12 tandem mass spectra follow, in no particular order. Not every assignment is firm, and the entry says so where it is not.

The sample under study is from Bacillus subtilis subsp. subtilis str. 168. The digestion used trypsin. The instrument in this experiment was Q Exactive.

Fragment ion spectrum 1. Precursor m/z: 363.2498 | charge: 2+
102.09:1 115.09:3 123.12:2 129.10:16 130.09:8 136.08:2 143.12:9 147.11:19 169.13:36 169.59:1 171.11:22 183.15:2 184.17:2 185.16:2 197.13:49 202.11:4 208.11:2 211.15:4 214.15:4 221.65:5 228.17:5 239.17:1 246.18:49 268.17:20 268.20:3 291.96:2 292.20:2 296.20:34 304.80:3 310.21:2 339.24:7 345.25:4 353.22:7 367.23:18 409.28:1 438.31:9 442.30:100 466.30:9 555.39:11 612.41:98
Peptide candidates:
#1 IGLPVVK (0.98)
Protein match: DNA polymerase I (polA, O34996)
Protein positions: 546-552
Peak annotations:
y1-H2O 129.10
y1-NH3 130.09
a2 143.12
y1 147.11
int PV-CO 169.13
b2 171.11
int LP-CO 183.15
int PV 197.13
int LP 211.15
y4^2+ 221.65
y2-H2O 228.17
y2 246.18
int GLP 268.17
int PVV 296.20
int LPV 310.21
y3 345.25
int GLPV 367.23
int LPVV 409.28
y4 442.30
y5 555.39
y6 612.41

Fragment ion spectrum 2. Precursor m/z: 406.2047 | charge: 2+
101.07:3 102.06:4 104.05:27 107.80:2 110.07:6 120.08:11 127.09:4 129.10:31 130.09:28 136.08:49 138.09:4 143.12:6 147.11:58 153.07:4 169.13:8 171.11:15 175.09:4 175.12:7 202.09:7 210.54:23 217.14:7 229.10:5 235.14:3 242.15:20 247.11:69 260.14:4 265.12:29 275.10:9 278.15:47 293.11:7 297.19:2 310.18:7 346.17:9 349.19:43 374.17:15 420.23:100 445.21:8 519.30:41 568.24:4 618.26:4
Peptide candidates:
#1 EYVAAMK (0.95)
Protein match: PhoH-like protein (phoH, P46343)
Protein positions: 122-128
Peak annotations:
a1 102.06
Imm-M 104.05
y1-H2O 129.10
y1-NH3 130.09
Imm-Y 136.08
int VA-CO 143.12
y1 147.11
int VA 171.11
int VAA 242.15
y2-H2O 260.14
a2 265.12
b2-H2O 275.10
y2 278.15
b2 293.11
y3 349.19
b3-H2O 374.17
y4 420.23
b4-H2O 445.21
y5 519.30

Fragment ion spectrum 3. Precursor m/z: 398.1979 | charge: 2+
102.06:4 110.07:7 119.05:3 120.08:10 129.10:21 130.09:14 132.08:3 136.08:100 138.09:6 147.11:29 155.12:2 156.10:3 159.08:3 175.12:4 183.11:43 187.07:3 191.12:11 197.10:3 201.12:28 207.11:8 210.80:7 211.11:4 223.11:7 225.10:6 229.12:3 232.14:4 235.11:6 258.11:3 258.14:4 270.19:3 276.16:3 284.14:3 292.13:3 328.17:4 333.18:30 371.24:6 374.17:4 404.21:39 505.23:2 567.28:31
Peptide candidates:
#1 EVYAGEK (0.85)
Protein match: Isocitrate dehydrogenase [NADP] (icd, P39126)
Protein positions: 60-66
Peak annotations:
a1 102.06
y1-H2O 129.10
y1-NH3 130.09
Imm-Y 136.08
y1 147.11
int GE-CO 159.08
int GE 187.07
a2 201.12
int YA-CO 207.11
b2-H2O 211.11
b2 229.12
int YA 235.11
int AGE 258.11
y2-H2O 258.14
y2 276.16
y5^2+ 284.14
int YAG 292.13
y3 333.18
b3-H2O 374.17
y4 404.21
y5 567.28

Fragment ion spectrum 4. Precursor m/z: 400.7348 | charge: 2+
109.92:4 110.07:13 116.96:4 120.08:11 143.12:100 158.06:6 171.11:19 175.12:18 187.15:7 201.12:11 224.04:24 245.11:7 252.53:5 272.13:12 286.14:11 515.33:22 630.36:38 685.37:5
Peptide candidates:
#1 GLDILNR (0.45)
Peak annotations:
a2 143.12
b2 171.11
y1 175.12
y2-NH3 272.13
b3 286.14
y4 515.33
y5 630.36

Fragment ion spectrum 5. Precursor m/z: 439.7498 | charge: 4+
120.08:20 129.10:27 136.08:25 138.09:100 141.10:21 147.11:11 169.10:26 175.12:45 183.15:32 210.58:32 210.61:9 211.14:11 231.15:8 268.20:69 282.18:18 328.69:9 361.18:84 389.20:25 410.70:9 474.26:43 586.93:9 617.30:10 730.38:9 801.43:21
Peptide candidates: not identified

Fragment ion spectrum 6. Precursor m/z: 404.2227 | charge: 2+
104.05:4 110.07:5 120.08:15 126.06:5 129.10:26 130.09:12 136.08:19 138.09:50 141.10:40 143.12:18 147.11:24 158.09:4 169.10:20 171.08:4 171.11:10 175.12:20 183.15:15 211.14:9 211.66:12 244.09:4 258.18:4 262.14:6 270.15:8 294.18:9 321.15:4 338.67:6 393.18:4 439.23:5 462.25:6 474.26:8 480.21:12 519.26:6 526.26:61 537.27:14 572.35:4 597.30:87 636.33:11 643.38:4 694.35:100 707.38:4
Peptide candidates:
#1 LPASTYR (0.90)
Protein match: DNA gyrase subunit A (gyrA, P05653)
Protein positions: 519-525
Peak annotations:
Imm-Y 136.08
int PA-CO 141.10
y1-NH3 158.09
int PA 169.10
y1 175.12
a2 183.15
b2 211.14
y2-NH3 321.15
y6-H2O^2+ 338.67
y3 439.23
y4 526.26
y5 597.30
y6 694.35

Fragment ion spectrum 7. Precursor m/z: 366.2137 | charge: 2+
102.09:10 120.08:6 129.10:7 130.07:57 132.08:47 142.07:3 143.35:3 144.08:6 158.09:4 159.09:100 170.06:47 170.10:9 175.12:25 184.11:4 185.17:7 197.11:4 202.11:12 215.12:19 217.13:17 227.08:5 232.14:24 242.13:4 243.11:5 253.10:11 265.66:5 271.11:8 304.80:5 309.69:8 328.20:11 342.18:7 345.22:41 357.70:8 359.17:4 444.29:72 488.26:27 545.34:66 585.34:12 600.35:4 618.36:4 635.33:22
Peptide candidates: unassigned

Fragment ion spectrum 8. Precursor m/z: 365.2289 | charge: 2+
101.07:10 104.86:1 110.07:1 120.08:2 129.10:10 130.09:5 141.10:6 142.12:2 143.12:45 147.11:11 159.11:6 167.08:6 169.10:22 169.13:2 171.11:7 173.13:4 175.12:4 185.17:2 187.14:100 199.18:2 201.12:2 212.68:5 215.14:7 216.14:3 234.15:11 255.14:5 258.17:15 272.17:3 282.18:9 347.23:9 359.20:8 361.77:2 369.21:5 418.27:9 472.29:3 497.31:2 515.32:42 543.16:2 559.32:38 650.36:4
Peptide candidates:
#1 TLPALSK (0.85)
Protein match: Uncharacterized protein YabN (yabN, P37556)
Protein positions: 365-371
Peak annotations:
y1-H2O 129.10
y1-NH3 130.09
int PA-CO 141.10
y1 147.11
int PA 169.10
a2 187.14
y4-NH3^2+ 201.12
b2 215.14
y2-H2O 216.14
y2 234.15
y5^2+ 258.17
int LPA 282.18
y3 347.23
int PALS 369.21
y4 418.27
y5-H2O 497.31
y5 515.32

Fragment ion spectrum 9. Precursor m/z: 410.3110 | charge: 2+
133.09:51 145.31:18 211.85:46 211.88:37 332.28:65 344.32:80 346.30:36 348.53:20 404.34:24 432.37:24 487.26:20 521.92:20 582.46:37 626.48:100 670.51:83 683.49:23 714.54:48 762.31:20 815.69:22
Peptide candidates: no peptide assigned

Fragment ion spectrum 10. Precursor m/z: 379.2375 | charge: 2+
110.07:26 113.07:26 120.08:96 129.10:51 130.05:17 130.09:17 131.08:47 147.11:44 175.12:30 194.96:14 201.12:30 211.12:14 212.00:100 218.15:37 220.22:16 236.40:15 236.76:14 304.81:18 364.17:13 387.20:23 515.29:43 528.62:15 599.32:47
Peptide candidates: no confident match

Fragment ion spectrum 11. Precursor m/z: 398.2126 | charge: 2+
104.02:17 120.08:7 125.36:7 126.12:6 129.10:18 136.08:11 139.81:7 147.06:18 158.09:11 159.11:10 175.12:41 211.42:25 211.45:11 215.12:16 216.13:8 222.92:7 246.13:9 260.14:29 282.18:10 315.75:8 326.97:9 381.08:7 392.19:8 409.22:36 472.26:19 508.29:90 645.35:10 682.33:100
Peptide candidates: unknown

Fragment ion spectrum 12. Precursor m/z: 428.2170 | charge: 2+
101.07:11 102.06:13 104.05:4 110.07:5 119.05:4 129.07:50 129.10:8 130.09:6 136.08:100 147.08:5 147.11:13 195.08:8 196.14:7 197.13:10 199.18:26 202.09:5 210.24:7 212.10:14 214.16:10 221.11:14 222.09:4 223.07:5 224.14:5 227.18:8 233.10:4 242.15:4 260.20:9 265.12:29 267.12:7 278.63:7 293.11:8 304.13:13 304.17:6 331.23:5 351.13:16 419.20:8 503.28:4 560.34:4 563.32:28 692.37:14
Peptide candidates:
#1 YETMAIK (0.90)
Protein match: 3-oxoacyl-[acyl-carrier-protein] synthase 2 (fabF, O34340)
Protein positions: 313-319
Peak annotations:
Imm-E 102.06
Imm-M 104.05
y1-H2O 129.10
y1-NH3 130.09
Imm-Y 136.08
y1 147.11
int TM 233.10
y2 260.20
a2 265.12
b2 293.11
y3 331.23
y5 563.32
y6 692.37